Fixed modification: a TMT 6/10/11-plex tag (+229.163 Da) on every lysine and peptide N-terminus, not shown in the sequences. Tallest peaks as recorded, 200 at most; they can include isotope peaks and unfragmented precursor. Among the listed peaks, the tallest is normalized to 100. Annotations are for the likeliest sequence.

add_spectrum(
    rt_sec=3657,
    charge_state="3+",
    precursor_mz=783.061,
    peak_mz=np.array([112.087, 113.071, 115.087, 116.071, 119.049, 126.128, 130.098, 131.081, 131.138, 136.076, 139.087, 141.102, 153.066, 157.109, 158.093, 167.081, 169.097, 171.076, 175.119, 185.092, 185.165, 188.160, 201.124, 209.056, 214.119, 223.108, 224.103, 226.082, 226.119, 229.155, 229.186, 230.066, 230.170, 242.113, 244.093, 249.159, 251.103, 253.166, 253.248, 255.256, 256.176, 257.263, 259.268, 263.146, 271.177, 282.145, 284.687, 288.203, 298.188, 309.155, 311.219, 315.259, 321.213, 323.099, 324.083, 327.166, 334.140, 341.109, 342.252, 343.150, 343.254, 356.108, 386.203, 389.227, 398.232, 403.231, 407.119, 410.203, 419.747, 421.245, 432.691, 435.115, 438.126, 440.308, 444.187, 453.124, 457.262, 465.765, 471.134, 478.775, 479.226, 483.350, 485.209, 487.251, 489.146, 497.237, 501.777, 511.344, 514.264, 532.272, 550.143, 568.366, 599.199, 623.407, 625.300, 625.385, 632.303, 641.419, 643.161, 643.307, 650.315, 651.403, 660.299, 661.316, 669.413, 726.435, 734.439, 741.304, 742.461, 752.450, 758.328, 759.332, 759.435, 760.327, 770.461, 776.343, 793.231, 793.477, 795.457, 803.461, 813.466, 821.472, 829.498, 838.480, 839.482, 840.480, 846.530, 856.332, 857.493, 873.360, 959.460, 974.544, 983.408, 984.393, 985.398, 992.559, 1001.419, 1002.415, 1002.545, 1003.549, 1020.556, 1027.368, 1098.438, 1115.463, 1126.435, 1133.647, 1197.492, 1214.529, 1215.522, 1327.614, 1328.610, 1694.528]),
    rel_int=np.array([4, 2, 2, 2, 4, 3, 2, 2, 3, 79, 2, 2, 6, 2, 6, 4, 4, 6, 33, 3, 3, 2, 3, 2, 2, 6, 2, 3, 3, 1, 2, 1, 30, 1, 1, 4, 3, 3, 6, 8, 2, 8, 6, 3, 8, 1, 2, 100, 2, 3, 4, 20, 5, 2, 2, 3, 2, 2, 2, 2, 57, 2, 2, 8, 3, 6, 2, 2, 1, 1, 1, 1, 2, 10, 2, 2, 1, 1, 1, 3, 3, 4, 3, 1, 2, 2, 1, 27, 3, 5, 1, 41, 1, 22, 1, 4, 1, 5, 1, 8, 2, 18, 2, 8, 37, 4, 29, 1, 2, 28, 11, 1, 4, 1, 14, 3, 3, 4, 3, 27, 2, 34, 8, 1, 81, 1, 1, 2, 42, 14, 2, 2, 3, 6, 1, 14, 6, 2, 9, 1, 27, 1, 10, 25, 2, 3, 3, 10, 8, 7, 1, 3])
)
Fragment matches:
y1 +R: 175.12
y2 +L: 288.20
y3 +D: 403.23
y4 +E: 532.27
y5 +E: 661.32
y6 +D: 776.34
y7 +D[-18.0106]: 873.36
y8 +Q: 1001.42
y9 +N: 1115.46
y10 +V: 1214.53
y11 +L: 1327.61
b1 +I: 343.25
b2 +P: 440.31
b3 +A: 511.34
b4 +G: 568.37
b5 +T: 669.41
b6 +T: 770.46
b7 +S: 857.49
b8 +Y: 1020.56
b9 +L: 1133.65
y1-18: 157.11
y1-17: 158.09
y2-17: 271.18
y3-17: 386.20
y4-18: 514.26
y5-18: 643.31
y6-18: 758.33
y7-17: 856.33
y8-18: 983.41
y8-17: 984.39
y9-17: 1098.44
y10-17: 1197.49
b5-18: 651.40
b6-18: 752.45
b7-18: 839.48
b8-18: 1002.55
a1: 315.26
a3: 483.35
a5: 641.42
a7: 829.50
a8: 992.56
internal PA-28: 141.10
internal PA: 169.10
internal VN: 214.12
internal SY-28: 223.11
internal QD[-18.0106]: 226.08
internal PAG: 226.12
internal SY: 251.10
internal PAGT: 327.17
internal QD[-18.0106]D: 341.11
internal D[-18.0106]DEE: 471.13
internal DEED: 489.15
imm R-17: 112.09
imm Y: 136.08
cleaved tag: 230.17
reporter ion: 126.13
reporter ion: 131.14
y6-18 13C: 759.33
b7-18 13C: 840.48
y8-17 13C: 985.40
y8 13C: 1002.42
b8-18 13C: 1003.55
y10 13C: 1215.52
y11 13C: 1328.61
Proposed sequence: IPAGTTSYLVNQD[-18.0106]DEEDLR (confidence 0.50); or IPAGTTSYLVNQDD[-18.0106]EEDLR (confidence 0.20); or LPAGTTSYLVNQDD[-18.0106]EEDLR (confidence 0.20)

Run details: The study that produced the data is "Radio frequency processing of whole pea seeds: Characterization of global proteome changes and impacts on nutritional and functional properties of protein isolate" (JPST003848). Sample species: Lathyrus oleraceus subsp. oleraceus. Sample details: material: seed protein isolate. The peptides result from digestion with trypsin. Note that the instrument was Q Exactive.